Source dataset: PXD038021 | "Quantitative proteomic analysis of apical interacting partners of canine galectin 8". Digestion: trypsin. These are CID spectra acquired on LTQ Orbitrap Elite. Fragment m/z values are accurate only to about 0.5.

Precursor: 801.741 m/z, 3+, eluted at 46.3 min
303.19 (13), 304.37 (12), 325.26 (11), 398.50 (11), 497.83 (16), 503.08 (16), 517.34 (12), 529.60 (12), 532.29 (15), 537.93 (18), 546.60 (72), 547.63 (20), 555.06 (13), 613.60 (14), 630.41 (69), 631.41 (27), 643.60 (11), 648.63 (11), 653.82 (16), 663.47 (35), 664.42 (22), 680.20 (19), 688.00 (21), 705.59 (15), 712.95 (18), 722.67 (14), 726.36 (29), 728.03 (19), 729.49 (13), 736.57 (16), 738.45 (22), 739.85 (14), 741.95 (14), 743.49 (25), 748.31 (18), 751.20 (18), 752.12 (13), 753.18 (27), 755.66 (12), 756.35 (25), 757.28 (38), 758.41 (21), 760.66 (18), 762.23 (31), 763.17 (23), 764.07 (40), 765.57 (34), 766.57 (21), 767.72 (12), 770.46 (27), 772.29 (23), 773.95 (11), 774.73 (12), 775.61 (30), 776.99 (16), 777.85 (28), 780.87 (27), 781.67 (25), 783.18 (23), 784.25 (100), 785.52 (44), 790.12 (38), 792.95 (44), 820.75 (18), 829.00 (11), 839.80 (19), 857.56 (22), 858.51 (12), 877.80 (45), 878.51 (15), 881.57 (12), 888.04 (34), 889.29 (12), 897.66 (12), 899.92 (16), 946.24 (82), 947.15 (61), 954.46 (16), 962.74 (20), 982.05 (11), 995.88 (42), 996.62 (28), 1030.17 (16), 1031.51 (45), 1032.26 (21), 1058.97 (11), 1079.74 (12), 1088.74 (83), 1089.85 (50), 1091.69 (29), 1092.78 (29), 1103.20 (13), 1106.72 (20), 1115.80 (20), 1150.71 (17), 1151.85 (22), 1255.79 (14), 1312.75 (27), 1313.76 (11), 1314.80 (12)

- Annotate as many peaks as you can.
  325.26: b3-H2O; 546.60: y9²⁺; 630.41: y5; 631.41: y5 13C; 663.47: y11²⁺; 705.59: b13²⁺; 712.95: y12²⁺; 743.49: y6; 765.57: b7; 766.57: b7 13C; 773.95: b14²⁺; 857.56: y7; 858.51: y7 13C; 877.80: y15²⁺; 878.51: b8; 946.24: y16²⁺; 995.88: y17²⁺; 1031.51: y18²⁺; 1088.74: y19²⁺; 1091.69: y9; 1312.75: b12; 1313.76: b12 13C

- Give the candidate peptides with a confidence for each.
  NLDAVHDITVAYPHNIPQTER [secure, 99%]

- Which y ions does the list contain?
  y5, y6, y7, y9, y11, y12, y15, y16, y17, y18 and y19.

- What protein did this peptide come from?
  Lysocardiolipin acyltransferase 1 (LCLAT1, A0A8C0NHR0), residues 242 to 262.